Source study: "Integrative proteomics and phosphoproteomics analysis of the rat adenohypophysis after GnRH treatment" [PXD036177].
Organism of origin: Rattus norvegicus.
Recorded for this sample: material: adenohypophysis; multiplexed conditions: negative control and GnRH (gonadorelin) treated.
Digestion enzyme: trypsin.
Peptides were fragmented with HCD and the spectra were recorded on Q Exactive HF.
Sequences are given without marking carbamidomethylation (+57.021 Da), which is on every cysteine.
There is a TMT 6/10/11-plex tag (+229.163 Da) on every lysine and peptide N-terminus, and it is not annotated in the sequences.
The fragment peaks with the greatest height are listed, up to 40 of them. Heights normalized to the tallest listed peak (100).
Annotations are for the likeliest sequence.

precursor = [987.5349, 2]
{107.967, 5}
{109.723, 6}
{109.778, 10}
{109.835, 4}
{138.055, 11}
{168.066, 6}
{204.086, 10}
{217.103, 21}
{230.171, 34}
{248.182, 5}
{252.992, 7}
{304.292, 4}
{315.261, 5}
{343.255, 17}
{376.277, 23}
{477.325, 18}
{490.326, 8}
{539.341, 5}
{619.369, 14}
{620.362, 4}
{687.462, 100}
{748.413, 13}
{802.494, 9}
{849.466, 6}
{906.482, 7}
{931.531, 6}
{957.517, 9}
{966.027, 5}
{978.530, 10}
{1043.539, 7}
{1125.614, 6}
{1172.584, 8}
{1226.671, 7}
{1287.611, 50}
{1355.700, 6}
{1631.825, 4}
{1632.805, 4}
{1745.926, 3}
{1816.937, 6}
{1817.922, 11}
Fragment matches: 376.277 [y1] | 477.325 [y2] | 687.462 [y4] | 802.494 [y5] | 931.531 [y6] | 1125.614 [y8] | 1226.671 [y9] | 1355.700 [y10] | 1631.825 [y12] | 343.255 [b1] | 490.326 [b2] | 619.369 [b3] | 748.413 [b4] | 849.466 [b5] | 906.482 [b6] | 1043.539 [b7] | 1172.584 [b8] | 1287.611 [b9] | 315.261 [a1] | 978.530 [prec-H2O++] | 230.171 [intact tag]
Sequences that fit: {"LFEETGHEDPITK": "near certain"}
Formula: C83[13C]8H142N18[15N]2O28
Explained intensity: 72%
Backbone bonds with an ion: 11 of 12
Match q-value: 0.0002
Protein: Prolyl endopeptidase-like (Prepl, Q5HZA6)
Location: 426-438
Organism: Rattus norvegicus
Neutral mass: 1973.055 Da
Residues whose order the peaks leave open: P10-I11